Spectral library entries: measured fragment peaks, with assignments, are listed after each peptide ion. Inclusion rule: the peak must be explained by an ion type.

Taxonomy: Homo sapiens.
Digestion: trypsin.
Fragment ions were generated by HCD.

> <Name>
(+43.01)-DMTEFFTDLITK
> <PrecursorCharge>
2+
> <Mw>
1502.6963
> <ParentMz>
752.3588
No.|m/z|相対強度|帰属
1|104.053|77|Imm-M
2|120.081|93|Imm-F
3|129.102|50|y1-H2O
4|130.087|24|y1-NH3
5|147.113|24|y1
6|203.103|14|TE-CO internal
7|213.087|10|TE-H2O internal
8|231.097|23|TE internal
9|248.160|23|y2
10|290.081|36|b2
11|361.245|25|y3
12|373.118|78|b3-H2O
13|391.128|24|b3
14|474.330|14|y4
15|477.232|14|FTDL internal
16|502.158|53|b4-H2O
17|511.216|8|FFTD internal
18|520.171|13|b4
19|589.357|12|y5
20|690.404|46|y6
21|837.473|74|y7
22|984.534|100|y8
23|1113.578|47|y9
24|1214.617|22|y10
Certainty: 99%